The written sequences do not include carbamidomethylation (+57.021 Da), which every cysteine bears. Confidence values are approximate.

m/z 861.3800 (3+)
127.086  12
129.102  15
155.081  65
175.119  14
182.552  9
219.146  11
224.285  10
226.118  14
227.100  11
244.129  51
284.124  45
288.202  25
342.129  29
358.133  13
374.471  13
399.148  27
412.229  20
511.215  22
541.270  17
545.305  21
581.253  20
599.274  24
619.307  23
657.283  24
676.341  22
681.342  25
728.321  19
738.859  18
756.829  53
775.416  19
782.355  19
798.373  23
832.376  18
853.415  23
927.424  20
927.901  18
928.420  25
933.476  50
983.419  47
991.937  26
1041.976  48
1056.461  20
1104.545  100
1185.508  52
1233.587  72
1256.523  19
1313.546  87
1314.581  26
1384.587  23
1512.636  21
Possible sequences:
  GPEDTVQDNLGAAGAEEEQEEHQK picked at isotope +1, 0.90
Modified residues: none
Monoisotopic mass: 2580.1212 Da
Intensity explained: 54%
Source protein: Lymphocyte-specific protein 1 (LSP1, P33241)
Organism: Homo sapiens
Neutral mass: 2581.118 Da (M+1 peak)
Interpreted peaks:
127.086  12 <a2+>
129.102  15 <y1-H2O+>
155.081  65 <b2+>
175.119  14 <?>
182.552  9 <?>
219.146  11 <?>
224.285  10 <?>
226.118  14 <?>
227.100  11 <?>
244.129  51 <?>
284.124  45 <b3+>
288.202  25 <?>
342.129  29 <int. PED>
358.133  13 <int. QDN>
374.471  13 <?>
399.148  27 <b4+>
412.229  20 <y3+>
511.215  22 <?>
541.270  17 <y4+>
545.305  21 <?>
581.253  20 <b6-H2O+>
599.274  24 <b6+>
619.307  23 <?>
657.283  24 <y11++>
676.341  22 <?>
681.342  25 <?>
728.321  19 <y13++>
738.859  18 <?>
756.829  53 <y14++>
775.416  19 <?>
782.355  19 <?>
798.373  23 <y6+>
832.376  18 <?>
853.415  23 <?>
927.424  20 <y7+>
927.901  18 <y17++>
928.420  25 <y7+ isotope>
933.476  50 <?>
983.419  47 <y18-NH3++>
991.937  26 <y18++>
1041.976  48 <?>
1056.461  20 <y8+>
1104.545  100 <?>
1185.508  52 <y9+>
1233.587  72 <?>
1256.523  19 <y10+>
1313.546  87 <y11+>
1314.581  26 <?>
1384.587  23 <y12+>
1512.636  21 <y14+>

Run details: organism=Homo sapiens. Fragmentation by HCD.